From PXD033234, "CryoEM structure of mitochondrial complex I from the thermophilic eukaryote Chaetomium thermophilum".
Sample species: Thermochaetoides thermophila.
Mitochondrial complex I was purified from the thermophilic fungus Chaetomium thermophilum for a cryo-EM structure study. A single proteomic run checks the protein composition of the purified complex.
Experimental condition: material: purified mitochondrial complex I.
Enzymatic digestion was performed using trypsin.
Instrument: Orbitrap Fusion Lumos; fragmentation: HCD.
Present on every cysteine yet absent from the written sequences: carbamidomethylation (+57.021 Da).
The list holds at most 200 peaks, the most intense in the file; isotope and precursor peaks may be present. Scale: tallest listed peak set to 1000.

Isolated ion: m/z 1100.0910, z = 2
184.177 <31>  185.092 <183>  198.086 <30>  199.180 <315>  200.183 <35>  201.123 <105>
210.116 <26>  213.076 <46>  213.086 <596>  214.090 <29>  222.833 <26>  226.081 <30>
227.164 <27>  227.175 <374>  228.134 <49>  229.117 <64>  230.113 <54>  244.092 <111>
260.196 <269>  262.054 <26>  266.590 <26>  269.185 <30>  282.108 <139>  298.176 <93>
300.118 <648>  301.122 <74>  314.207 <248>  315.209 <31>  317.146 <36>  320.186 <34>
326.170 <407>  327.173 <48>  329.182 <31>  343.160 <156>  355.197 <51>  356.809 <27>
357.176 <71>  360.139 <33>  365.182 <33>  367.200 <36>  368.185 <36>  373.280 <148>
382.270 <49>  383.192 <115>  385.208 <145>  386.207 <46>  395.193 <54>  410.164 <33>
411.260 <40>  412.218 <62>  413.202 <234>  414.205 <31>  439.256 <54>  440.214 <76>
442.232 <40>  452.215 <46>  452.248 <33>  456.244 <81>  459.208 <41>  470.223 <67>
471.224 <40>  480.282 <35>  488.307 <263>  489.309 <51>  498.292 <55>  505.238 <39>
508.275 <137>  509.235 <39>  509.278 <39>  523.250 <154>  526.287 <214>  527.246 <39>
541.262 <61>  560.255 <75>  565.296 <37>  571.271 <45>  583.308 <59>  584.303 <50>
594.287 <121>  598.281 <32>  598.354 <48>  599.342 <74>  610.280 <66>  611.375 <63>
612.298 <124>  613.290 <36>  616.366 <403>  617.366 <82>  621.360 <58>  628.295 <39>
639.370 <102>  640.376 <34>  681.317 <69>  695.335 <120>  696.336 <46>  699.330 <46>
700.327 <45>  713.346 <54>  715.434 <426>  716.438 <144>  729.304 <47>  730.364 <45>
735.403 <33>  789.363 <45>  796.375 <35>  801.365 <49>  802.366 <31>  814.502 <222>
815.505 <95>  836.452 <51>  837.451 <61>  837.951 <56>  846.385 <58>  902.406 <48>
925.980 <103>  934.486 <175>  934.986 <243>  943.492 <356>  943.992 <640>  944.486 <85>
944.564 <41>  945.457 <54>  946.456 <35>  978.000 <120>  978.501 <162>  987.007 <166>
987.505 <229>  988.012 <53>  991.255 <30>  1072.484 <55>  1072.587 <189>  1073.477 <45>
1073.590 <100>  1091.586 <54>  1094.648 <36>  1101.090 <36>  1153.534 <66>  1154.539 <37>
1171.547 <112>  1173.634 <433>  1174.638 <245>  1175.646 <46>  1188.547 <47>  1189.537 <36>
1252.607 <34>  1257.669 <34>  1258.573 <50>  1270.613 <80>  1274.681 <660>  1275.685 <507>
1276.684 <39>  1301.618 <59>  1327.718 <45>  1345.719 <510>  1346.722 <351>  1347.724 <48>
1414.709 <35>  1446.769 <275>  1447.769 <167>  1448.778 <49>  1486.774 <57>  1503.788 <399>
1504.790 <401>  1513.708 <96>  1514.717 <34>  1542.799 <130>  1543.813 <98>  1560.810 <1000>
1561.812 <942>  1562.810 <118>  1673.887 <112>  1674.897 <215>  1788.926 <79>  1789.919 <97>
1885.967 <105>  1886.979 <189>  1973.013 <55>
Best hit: LLSPDLGGTATTEEVVQDILK
Assignment confidence: firm, 99%
Explained intensity: 81% | Cleavages seen: 17 of 20 | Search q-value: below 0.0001 | From protein: homoisocitrate dehydrogenase (CTHT_0055150, G0SBX6) | Protein's organism: Chaetomium thermophilum | Order not shown by the fragments: L20-K21
Labelled peaks:
m/z 185.09: SP internal
m/z 199.18: a2
m/z 200.18: a2 iso1
m/z 201.12: LS internal
m/z 213.09: PD internal
m/z 214.09: PD internal iso1
m/z 227.18: b2
m/z 228.13: VQ internal
m/z 229.12: DL internal
m/z 230.11: GTA internal
m/z 244.09: QD internal
m/z 260.20: y2
m/z 282.11: SPD-H2O internal
m/z 298.18: LSP internal
m/z 300.12: SPD internal
m/z 301.12: SPD internal iso1
m/z 314.21: b3
m/z 315.21: b3 iso1
m/z 326.17: PDL internal
m/z 327.17: PDL internal iso1
m/z 329.18: LGGT internal
m/z 343.16: VQD internal
m/z 357.18: QDI internal
m/z 360.14: TEE internal
m/z 373.28: y3
m/z 383.19: PDLG internal
m/z 411.26: b4
m/z 413.20: LSPD internal
m/z 414.21: LSPD internal iso1
m/z 440.21: PDLGG internal
m/z 442.23: VVQD internal
m/z 456.24: EVVQ internal
m/z 459.21: TEEV internal
m/z 488.31: y4
m/z 489.31: y4 iso1
m/z 498.29: a5
m/z 508.28: b5-H2O
m/z 509.28: b5-H2O iso1
m/z 526.29: b5
m/z 541.26: PDLGGT internal
m/z 598.35: y5-H2O
m/z 599.34: y5-NH3
m/z 611.38: a6
m/z 616.37: y5
m/z 617.37: y5 iso1
m/z 621.36: b6-H2O
m/z 639.37: b6
m/z 640.38: b6 iso1
m/z 715.43: y6
m/z 716.44: y6 iso1
m/z 735.40: b8-H2O
m/z 814.50: y7
m/z 815.51: y7 iso1
m/z 836.45: b9-H2O
m/z 837.45: y16++
m/z 837.95: y16++ iso1
m/z 934.49: y18-H2O++
m/z 934.99: y18-H2O++ iso1
m/z 943.49: y18++
m/z 943.99: y18++ iso1
m/z 944.49: y18++ iso2
m/z 978.00: y19-H2O++
m/z 978.50: y19-NH3++
m/z 987.01: y19++
m/z 987.51: y19++ iso1
m/z 988.01: y19++ iso2
m/z 1072.59: y9
m/z 1073.59: y9 iso1
m/z 1091.59: precursor-NH3++
m/z 1173.63: y10
m/z 1174.64: y10 iso1
m/z 1175.65: y10 iso2
m/z 1274.68: y11
m/z 1275.69: y11 iso1
m/z 1276.68: y11 iso2
m/z 1327.72: y12-H2O
m/z 1345.72: y12
m/z 1346.72: y12 iso1
m/z 1347.72: y12 iso2
m/z 1446.77: y13
m/z 1447.77: y13 iso1
m/z 1448.78: y13 iso2
m/z 1486.77: y14-NH3
m/z 1503.79: y14
m/z 1504.79: y14 iso1
m/z 1542.80: y15-H2O
m/z 1543.81: y15-H2O iso1
m/z 1560.81: y15
m/z 1561.81: y15 iso1
m/z 1562.81: y15 iso2
m/z 1673.89: y16
m/z 1674.90: y16 iso1
m/z 1788.93: y17
m/z 1789.92: y17 iso1
m/z 1885.97: y18
m/z 1886.98: y18 iso1
m/z 1973.01: y19